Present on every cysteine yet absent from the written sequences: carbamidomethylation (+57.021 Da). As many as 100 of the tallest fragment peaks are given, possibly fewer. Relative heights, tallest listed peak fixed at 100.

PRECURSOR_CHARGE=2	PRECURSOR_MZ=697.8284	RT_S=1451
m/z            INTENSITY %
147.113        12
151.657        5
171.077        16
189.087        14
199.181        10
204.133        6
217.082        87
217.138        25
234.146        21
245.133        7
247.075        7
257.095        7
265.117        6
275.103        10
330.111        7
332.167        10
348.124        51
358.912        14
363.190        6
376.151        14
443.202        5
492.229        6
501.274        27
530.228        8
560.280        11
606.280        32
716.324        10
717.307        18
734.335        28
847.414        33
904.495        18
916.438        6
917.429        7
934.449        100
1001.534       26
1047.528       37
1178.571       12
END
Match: TDMLSLQNEESK
ID confidence: low
Lower-ranked matches: TDMLSIQNEESK [low]
Observed mass: 1393.642 Da
Matched peaks, taking the likeliest candidate:
147.113 → y1
234.146 → y2
363.190 → y3
492.229 → y4
606.280 → y5
734.335 → y6
847.414 → y7
934.449 → y8
1047.528 → y9
1178.571 → y10
217.082 → b2
348.124 → b3
716.324 → y6-H2O
717.307 → y6-NH3
916.438 → y8-H2O
917.429 → y8-NH3
330.111 → b3-H2O
443.202 → b4-H2O
530.228 → b5-H2O
189.087 → a2
217.138 → internal-ML-CO
245.133 → internal-ML
247.075 → internal-DM
332.167 → internal-MLS

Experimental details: Recorded for this sample: organism: Plasmodium falciparum; strain: NF54; extract: streptavidin pull-down of biotinylated proteins; method: nanoLC-MS/MS Orbitrap Exploris 480 DDA positive mode. Proteins were subjected to digestion with trypsin. Fragmentation | HCD.